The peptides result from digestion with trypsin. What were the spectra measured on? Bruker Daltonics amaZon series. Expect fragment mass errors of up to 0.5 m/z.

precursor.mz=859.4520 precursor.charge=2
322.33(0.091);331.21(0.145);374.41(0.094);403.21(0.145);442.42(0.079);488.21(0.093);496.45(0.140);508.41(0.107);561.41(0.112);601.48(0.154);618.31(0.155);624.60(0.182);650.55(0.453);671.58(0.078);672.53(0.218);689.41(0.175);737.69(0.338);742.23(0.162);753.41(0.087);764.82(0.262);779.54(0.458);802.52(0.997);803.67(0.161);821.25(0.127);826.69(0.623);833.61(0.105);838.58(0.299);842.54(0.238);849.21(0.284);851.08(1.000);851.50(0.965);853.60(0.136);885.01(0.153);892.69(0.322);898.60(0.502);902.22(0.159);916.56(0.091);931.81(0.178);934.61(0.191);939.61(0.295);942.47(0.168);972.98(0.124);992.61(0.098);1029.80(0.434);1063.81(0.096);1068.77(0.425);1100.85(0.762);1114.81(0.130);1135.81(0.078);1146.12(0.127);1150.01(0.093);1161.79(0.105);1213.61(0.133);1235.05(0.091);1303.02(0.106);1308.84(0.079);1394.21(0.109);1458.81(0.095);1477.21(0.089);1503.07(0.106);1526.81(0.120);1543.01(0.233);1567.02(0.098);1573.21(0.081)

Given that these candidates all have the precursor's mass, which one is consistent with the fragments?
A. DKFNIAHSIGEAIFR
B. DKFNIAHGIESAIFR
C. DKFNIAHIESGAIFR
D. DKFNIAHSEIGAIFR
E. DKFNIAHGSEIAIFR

Option: C; peptide: DKFNIAHIESGAIFR. How many b and y ions does each candidate match? 10 for A, 10 for B, 13 for C, 10 for D and 10 for E.

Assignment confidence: high
Peak assignments: 322.33 y2 | 650.55 y6 | 779.54 y7 | 892.69 y8 | 1029.80 y9 | 1100.85 y10 | 1213.61 y11 | 618.31 b5 | 689.41 b6 | 826.69 b7 | 939.61 b8 | 1068.77 b9 | 374.41 b3-17 | 601.48 b5-17 | 671.58 b6-18 | 672.53 b6-17 | 1526.81 b14-17